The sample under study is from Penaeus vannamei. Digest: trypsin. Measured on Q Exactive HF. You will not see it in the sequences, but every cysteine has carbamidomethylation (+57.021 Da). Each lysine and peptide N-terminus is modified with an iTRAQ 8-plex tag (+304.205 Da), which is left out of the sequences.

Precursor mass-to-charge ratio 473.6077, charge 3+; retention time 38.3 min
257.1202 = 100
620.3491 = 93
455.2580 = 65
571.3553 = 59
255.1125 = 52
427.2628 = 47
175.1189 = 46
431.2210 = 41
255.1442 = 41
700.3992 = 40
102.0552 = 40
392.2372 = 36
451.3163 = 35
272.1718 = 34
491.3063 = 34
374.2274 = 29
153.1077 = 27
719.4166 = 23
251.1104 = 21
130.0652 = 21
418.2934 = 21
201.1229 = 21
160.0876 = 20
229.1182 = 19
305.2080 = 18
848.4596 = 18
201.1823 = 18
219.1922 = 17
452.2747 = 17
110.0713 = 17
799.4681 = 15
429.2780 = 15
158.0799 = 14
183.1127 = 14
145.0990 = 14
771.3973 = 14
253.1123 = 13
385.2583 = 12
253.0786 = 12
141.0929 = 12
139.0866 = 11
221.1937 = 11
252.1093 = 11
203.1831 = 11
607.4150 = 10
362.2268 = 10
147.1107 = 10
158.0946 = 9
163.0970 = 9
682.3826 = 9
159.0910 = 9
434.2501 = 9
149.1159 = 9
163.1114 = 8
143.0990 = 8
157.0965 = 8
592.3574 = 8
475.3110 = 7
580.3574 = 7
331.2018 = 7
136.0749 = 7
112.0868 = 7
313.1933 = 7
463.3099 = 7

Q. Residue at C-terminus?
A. That is arginine (R).

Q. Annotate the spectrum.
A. 175.1189 (y1 +R); 272.1718 (y2 +P); 385.2583 (y3 +L); 571.3553 (y5 +VS); 700.3992 (y6 +E); 799.4681 (y7 +V); 392.2372 (b1 +S); 491.3063 (b2 +V); 620.3491 (b3 +E); 719.4166 (b4 +V); 848.4596 (b5 +E); 158.0946 (y1-NH3); 255.1442 (y2-NH3); 455.2580 (y4-NH3); 682.3826 (y6-H2O); 463.3099 (a2); 592.3574 (a3); 102.0552 (immonium E); 112.0868 (immonium R-NH3)

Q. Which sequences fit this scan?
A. SVEVEVSLPR [secure, 99%]

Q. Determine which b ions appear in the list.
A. b1, b2, b3, b4 and b5.